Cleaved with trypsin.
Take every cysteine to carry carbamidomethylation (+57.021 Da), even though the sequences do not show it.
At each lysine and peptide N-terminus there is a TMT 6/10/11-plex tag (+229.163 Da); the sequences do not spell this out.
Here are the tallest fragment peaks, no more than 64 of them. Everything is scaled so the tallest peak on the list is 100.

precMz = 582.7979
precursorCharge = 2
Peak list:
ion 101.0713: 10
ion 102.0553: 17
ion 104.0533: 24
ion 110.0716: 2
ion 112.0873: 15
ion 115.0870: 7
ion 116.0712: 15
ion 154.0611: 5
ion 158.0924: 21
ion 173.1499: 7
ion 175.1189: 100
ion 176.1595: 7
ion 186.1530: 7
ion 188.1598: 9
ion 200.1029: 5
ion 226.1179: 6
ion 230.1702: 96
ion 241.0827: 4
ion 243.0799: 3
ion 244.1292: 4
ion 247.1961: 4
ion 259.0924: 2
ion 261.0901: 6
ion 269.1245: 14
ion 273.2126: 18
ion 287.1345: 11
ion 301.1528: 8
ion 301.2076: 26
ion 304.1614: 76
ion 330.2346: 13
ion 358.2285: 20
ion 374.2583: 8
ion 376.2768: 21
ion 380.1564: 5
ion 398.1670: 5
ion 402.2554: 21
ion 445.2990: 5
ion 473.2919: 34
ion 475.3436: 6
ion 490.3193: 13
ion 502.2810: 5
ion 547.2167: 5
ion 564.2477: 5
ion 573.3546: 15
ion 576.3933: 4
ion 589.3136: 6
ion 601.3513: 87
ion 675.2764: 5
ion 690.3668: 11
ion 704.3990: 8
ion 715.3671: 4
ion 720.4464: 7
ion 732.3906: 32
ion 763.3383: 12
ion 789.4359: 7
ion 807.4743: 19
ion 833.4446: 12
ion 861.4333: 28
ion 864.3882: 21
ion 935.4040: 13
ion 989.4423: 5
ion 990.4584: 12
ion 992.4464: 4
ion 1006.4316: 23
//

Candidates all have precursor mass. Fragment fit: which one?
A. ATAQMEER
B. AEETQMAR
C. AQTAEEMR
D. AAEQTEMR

Choice A, ATAQMEER. Per candidate, the matched b and y ions number 11 for A, 4 for B, 6 for C and 4 for D.

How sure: 99%
Fragment matches: {"175.1189": "y1", "304.1614": "y2", "564.2477": "y4", "763.3383": "y6", "864.3882": "y7", "301.2076": "b1", "402.2554": "b2", "473.2919": "b3", "601.3513": "b4", "732.3906": "b5", "861.4333": "b6", "158.0924": "y1-17", "287.1345": "y2-17", "547.2167": "y4-17", "675.2764": "y5-17", "715.3671": "b5-17", "273.2126": "a1", "374.2583": "a2", "445.2990": "a3", "573.3546": "a4", "704.3990": "a5", "200.1029": "internal-AQ", "241.0827": "internal-EE-18", "243.0799": "internal-ME-18", "259.0924": "internal-EE", "261.0901": "internal-ME", "301.1528": "internal-TAQ", "101.0713": "immonium Q", "102.0553": "immonium E", "104.0533": "immonium M", "112.0873": "immonium R-17", "230.1702": "tag ion"}